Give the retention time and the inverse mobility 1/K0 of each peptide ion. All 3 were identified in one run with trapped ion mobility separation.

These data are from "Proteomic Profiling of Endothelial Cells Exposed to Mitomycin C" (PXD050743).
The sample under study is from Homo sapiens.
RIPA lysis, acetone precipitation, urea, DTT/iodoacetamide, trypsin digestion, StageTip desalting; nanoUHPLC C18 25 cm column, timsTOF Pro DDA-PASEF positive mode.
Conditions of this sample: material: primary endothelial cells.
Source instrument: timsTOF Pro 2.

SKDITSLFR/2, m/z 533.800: 30.0 min, 1/K0 0.861
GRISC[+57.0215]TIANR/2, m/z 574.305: 9.5 min, 1/K0 0.907
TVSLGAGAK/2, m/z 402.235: 10.9 min, 1/K0 0.748